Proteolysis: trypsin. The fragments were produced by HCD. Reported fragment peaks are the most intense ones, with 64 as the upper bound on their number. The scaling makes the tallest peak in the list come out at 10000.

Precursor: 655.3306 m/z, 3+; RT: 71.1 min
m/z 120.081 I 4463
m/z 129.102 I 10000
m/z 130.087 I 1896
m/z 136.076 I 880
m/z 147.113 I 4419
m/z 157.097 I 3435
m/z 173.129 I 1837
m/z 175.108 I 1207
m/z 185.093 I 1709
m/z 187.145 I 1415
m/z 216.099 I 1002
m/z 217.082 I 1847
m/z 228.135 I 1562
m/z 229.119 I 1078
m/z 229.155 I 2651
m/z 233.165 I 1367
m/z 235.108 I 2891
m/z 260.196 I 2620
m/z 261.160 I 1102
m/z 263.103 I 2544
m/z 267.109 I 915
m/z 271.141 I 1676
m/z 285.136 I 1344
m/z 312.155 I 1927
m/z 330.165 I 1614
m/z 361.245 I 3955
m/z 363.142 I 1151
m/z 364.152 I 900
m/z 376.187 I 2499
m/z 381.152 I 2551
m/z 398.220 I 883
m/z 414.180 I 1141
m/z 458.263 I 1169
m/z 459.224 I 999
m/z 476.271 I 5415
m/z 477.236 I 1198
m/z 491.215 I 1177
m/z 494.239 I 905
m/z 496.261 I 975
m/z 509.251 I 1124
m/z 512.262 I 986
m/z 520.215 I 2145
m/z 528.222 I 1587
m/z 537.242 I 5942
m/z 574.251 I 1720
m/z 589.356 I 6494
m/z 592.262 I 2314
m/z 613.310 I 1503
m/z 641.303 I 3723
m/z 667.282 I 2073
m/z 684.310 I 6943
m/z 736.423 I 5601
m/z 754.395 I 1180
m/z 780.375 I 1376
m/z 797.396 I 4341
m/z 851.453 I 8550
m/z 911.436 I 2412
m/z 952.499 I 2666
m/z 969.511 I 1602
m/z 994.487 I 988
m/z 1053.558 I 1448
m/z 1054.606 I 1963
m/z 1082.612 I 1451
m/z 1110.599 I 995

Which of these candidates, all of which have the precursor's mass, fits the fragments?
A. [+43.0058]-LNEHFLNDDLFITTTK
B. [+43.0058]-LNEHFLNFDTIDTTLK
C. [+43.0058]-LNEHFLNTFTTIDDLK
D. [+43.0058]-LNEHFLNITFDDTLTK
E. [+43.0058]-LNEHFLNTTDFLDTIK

E
In terms of matched b and y ions, the counts are 9 for A, 10 for B, 10 for C, 9 for D and 14 for E.

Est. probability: 99%
Fragment annotation:
120.08 → imm. F
129.10 → a1
130.09 → y1-NH3
147.11 → y1
157.10 → b1
216.10 → int NT
217.08 → int TD
228.14 → int LN
229.12 → int LD
233.17 → int FL-CO
235.11 → int DF-CO
260.20 → y2
261.16 → int FL
263.10 → int DF
267.11 → int EH
271.14 → b2
285.14 → int HF
312.16 → int LDT-H2O
330.17 → int LDT
361.25 → y3
363.14 → int NEH-H2O
364.15 → int TDF
376.19 → int DFL
381.15 → int NEH
398.22 → int HFL
414.18 → int EHF
458.26 → y4-H2O
476.27 → y4
477.24 → int TDFL
491.22 → int DFLD
509.25 → a4
512.26 → int HFLN
520.22 → b4-NH3
528.22 → int NEHF
537.24 → b4
589.36 → y5
667.28 → b5-NH3
684.31 → b5
736.42 → y6
780.38 → b6-NH3
797.40 → b6
851.45 → y7
911.44 → b7
952.50 → y8